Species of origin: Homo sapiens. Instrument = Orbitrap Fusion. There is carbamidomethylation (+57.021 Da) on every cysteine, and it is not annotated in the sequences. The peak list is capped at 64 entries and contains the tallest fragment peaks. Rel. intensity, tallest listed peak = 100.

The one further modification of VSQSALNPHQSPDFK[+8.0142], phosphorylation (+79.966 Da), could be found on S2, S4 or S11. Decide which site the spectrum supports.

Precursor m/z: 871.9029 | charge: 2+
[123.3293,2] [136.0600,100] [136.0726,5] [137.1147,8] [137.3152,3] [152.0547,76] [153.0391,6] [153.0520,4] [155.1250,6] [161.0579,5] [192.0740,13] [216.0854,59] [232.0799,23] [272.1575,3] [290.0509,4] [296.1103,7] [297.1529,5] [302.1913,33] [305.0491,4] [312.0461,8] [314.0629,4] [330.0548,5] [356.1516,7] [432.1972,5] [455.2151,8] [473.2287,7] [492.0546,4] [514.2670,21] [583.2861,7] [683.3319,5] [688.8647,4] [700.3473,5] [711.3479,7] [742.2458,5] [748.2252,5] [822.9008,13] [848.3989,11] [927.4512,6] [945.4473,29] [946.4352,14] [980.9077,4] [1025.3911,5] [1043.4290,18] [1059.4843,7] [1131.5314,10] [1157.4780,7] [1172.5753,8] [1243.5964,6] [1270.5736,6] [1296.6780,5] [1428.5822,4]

The modification sits at S11, so the peptide is VSQSALNPHQS[+79.9663]PDFK[+8.0142]. Compatible with b7 at 700.3473, y8 at 1043.4290 and y9 at 1157.4780: S11. Not compatible: S4. The signal assigned to b7 at 700.3473, y8 at 1043.4290 and y9 at 1157.4780 is compatible with S11 and not with S2.

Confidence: 0.99
Labelled peaks:
mz,ion
155.1250,y1
302.1913,y2
514.2670,y4
1043.4290,y8
1157.4780,y9
473.2287,b5
700.3473,b7
137.1147,y1-H2O
583.2861,y5-H3PO4
711.3479,y6-H3PO4
848.3989,y7-H3PO4
945.4473,y8-H3PO4
1059.4843,y9-H3PO4
1172.5753,y10-H3PO4
297.1529,b3-H2O
455.2151,b5-H2O
683.3319,b7-NH3
1131.5314,b11-H3PO4
822.9008,precursor-H3PO4^2
272.1575,int. SAL
742.2458,int. PHQS[+79.9663]PD
946.4352,y8-H3PO4 isotope